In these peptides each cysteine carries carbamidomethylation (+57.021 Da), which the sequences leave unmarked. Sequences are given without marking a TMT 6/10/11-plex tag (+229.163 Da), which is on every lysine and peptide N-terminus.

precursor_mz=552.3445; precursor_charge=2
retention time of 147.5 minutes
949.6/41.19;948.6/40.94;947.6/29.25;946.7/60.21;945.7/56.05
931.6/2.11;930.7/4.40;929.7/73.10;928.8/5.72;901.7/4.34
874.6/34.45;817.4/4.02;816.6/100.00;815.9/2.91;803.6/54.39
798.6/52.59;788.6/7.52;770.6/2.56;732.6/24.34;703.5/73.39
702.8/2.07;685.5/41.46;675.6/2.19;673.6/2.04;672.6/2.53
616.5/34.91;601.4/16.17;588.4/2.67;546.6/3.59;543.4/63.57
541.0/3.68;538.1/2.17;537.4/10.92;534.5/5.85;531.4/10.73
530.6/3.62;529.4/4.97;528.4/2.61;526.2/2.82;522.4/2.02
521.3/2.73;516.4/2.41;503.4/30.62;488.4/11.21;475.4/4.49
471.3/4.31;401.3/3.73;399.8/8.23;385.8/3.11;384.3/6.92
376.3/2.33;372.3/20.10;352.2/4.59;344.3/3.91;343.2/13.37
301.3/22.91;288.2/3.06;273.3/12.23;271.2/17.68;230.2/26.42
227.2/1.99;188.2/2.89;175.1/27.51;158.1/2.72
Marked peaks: y1-NH3 158.1 | y1 175.1 | y2-NH3 271.2 | a1 273.3 | y2 288.2 | b1 301.3 | b2 372.3 | y3-NH3 384.3 | y3 401.3 | y4-NH3 471.3 | a3 475.4 | y4 488.4 | b3 503.4 | prec-H2O++ 543.4 | a4 588.4 | y5 601.4 | b4 616.5 | b5-H2O 685.5 | b5 703.5 | y6 732.6 | a6 788.6 | b6-H2O 798.6 | y7 803.6 | b6 816.6 | b6 13C 817.4 | b7 929.7 | b7 13C 930.7
ID: AAMLSLLR
Certainty: 0.99
Intensity explained: 64%
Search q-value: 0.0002
Protein: Inhibitor of nuclear factor kappa-B kinase subunit alpha (CHUK, O15111)
Residues: 450-457
Protein's organism: Homo sapiens
Neutral mass: 1102.674 Da
Stretches of unproven order: none

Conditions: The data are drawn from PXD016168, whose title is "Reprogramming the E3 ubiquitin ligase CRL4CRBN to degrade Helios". Material from Homo sapiens was analysed. The sample: run type: fraction series; strain: Jurkat; material: cells; health: T-cell acute lymphoblastic leukemia cell line; time: 4 hours; tmt channels: vehicle (DMSO) x3, ALV1 1 µM, ALV2 1 µM; fraction: 20. Digested with trypsin. The fragmentation method was CID, and the measurements were made on Orbitrap Fusion Lumos. Fragment tolerance: 0.5 m/z.